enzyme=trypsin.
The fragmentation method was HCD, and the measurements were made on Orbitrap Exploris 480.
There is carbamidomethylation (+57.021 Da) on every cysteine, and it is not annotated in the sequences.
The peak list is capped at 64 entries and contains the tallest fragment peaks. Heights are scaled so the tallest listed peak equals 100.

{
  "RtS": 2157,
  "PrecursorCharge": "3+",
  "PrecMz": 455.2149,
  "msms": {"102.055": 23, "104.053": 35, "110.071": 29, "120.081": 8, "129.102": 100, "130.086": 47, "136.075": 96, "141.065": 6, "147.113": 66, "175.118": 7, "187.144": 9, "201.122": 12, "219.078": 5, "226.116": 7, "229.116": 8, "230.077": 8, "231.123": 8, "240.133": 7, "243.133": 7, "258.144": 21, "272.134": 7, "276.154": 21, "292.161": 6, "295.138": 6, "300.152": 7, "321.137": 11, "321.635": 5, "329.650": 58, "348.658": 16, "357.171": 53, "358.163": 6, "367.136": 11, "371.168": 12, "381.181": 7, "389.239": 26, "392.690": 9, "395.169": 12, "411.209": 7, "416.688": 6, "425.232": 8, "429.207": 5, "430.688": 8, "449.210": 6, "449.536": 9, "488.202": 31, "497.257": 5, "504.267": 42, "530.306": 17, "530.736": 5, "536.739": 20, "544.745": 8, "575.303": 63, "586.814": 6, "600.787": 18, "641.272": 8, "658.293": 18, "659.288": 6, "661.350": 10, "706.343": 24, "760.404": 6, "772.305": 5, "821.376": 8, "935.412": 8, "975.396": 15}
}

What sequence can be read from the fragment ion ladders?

Precursor at m/z 455.2149 and 3+, hence neutral mass 1362.623 Da.

Starting from water plus a proton (19.018), the y series reads from the C-terminus:
y1 147.113: +128.095 = K
y2 276.154: +129.041 = E
y3 389.239: +113.085 = L/I
y4 504.267: +115.028 = D
y5 575.303: +71.036 = A
y6 706.343: +131.040 = M
y7 821.376: +115.033 = D
y8 935.412: +114.036 = N
Remaining mass between the last y ion and MH+: 428.22 = a stretch that the mass alone does not identify

From the N-terminus, the b series, with one proton (1.007) as its origin:
b2 292.161: +291.154 = a gap that could be K + Y
b? 658.293: +366.132 = a stretch that the mass alone does not identify
b? 975.396: +317.103 = a gap that could be M + W
Subtract the last b ion from the whole peptide (MH+, less water): 370.22 = a stretch that the mass alone does not identify

From b 292.161, y 935.412 and the neutral mass: 137.06 = H

These steps get as far as {291.154}HNDMADLEK, leaving the gaps open. Leu and Ile weigh the same, so both are written L.

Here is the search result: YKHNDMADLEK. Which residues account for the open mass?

291.154: YK, 291.158 by calculation
The whole peptide comes to 1362.624 Da, against 1362.623 measured.

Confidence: 99%
Matched peaks:
  147.113 y(1)
  276.154 y(2)
  389.239 y(3)
  504.267 y(4)
  575.303 y(5)
  706.343 y(6)
  821.376 y(7)
  935.412 y(8)
  536.739 y(9)²⁺
  358.163 y(9)³⁺
  600.787 y(10)²⁺
  292.161 b(2)
  272.134 b(4)²⁺
  658.293 b(5)
  329.650 b(5)²⁺
  395.169 b(6)²⁺
  430.688 b(7)²⁺
  975.396 b(8)
  488.202 b(8)²⁺
  544.745 b(9)²⁺
  129.102 y(1)-H2O
  130.086 y(1)-NH3
  258.144 y(2)-H2O
  411.209 b(3)-H2O
  641.272 b(5)-NH3
  321.137 b(5)-NH3²⁺
  772.305 b(6)-NH3
  449.210 precursor-H2O³⁺
  449.536 precursor-NH3³⁺
  201.122 int. DL-CO
  229.116 int. DL
  230.077 int. ND
  243.133 int. LE
  300.152 int. ADL
  367.136 int. HND
  102.055 imm(E)
  104.053 imm(M)
  110.071 imm(H)
  136.075 imm(Y)